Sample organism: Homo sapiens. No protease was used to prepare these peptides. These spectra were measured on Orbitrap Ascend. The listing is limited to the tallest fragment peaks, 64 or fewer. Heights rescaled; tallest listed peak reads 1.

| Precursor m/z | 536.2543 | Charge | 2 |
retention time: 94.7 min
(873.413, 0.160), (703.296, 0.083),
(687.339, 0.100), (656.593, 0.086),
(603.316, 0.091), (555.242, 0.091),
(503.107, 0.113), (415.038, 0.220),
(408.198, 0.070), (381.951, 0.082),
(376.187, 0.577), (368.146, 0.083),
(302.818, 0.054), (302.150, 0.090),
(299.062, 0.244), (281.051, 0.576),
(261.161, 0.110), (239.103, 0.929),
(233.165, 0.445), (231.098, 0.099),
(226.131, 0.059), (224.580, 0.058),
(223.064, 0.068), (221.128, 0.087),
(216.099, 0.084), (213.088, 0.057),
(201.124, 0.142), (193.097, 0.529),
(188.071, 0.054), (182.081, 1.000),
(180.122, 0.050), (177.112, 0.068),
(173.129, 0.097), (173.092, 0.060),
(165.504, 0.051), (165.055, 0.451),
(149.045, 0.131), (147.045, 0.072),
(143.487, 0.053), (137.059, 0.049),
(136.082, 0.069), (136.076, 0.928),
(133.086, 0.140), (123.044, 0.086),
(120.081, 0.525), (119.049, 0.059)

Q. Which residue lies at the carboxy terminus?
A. Y = tyrosine.

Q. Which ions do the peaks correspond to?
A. y1 182.081, y2 239.103, y3 368.146, b2 261.161, b3 376.187, b5 603.316, b6-NH3 687.339, a2 233.165, internal-TE-H2O 213.088, internal-NT 216.099, internal-TE 231.098, Imm-F 120.081, Imm-Y 136.076

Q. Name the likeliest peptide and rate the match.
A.
* FLDLNTEGY	99%

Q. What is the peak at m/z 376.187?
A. For m/z 376.187, the assignment is b3: the first 3 residues (FLD), charge 1+.

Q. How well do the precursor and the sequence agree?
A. The deviation from the calculated m/z of 536.2533 is +1.9 ppm.